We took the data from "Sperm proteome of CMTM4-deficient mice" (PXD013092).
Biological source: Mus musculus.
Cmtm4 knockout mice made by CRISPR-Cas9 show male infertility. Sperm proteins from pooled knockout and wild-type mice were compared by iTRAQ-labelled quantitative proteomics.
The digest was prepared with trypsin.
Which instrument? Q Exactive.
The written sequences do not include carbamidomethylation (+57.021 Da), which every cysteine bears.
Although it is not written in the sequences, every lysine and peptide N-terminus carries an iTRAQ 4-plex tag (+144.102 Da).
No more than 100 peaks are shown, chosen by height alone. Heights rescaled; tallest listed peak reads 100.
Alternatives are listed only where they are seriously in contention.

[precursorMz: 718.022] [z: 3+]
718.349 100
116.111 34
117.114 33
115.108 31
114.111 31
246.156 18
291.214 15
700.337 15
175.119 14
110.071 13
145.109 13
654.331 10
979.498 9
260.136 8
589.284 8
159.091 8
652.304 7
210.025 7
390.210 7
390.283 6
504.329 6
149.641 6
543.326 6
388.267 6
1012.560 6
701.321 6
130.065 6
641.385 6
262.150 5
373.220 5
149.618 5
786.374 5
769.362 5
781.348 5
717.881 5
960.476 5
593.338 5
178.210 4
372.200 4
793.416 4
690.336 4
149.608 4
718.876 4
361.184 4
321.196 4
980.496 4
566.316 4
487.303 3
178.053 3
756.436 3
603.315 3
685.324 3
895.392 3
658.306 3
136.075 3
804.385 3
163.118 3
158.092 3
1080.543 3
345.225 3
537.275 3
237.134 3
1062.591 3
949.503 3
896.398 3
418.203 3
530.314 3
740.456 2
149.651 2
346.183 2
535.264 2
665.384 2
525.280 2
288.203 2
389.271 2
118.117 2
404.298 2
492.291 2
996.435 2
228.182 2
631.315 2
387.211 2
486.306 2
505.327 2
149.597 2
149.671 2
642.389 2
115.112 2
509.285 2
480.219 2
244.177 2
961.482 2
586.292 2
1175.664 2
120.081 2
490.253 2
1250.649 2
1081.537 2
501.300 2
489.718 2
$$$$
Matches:
  TQYDENTWTEVHNVK, probability 99%
Molecular formula: C89[13C]6H142N24[15N]2O31
Theoretical neutral mass: 2151.0476 Da
Protein: L-amino-acid oxidase (Il4i1, O09046)
Residues: 138-152
Organism: Mus musculus
Observed mass: 2151.044 Da
Cleavage: one end was not made by the enzyme
Annotated peaks:
m/z 110.071: immonium H
m/z 114.111: reporter
m/z 115.108: reporter
m/z 115.112: reporter
m/z 116.111: reporter
m/z 117.114: reporter
m/z 118.117: reporter iso1
m/z 136.075: immonium Y
m/z 145.109: tag ion
m/z 159.091: immonium W
m/z 246.156: b1
m/z 291.214: y1
m/z 321.196: y4 2+
m/z 390.283: y2
m/z 480.219: int(EVHN)
m/z 487.303: y3-NH3
m/z 504.329: y3
m/z 509.285: a3
m/z 537.275: b3
m/z 641.385: y4
m/z 642.389: y4 iso1
m/z 652.304: b4
m/z 740.456: y5
m/z 781.348: b5
m/z 895.392: b6
m/z 896.398: b6 iso1
m/z 996.435: b7